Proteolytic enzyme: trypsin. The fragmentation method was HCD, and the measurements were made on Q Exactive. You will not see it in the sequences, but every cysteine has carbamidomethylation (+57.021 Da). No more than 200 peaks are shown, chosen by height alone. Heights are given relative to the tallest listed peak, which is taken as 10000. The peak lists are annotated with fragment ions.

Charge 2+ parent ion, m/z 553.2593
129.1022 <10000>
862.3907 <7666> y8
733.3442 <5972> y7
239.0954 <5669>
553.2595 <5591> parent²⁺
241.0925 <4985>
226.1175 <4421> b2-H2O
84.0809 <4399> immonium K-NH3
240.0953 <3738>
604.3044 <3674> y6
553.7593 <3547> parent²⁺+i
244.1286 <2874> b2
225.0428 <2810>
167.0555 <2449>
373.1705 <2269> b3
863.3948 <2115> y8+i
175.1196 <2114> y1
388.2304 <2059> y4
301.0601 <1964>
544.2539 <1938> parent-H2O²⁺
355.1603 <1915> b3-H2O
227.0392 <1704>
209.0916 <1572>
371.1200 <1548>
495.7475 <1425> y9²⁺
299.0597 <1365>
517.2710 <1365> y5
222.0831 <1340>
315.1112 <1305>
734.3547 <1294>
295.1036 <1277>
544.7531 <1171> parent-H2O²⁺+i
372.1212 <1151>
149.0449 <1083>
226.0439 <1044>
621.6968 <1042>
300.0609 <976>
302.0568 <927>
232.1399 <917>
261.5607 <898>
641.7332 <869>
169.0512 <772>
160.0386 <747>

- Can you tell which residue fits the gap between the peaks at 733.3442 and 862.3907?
  Spacing 129.0465 -> glutamate (E), residue mass 129.0426.

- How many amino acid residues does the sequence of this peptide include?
  10 residues in total.

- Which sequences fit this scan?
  {"DKEESEAAAR": "99%"}

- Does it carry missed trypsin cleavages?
  Yes; the enzyme missed 1, after K2.

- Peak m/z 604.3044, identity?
  It is y6 at m/z 604.3044: the last 6 residues (SEAAAR), charge 1+.

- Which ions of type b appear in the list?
  b2 and b3.

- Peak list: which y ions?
  y1, y4, y5, y6, y7, y8 and y9.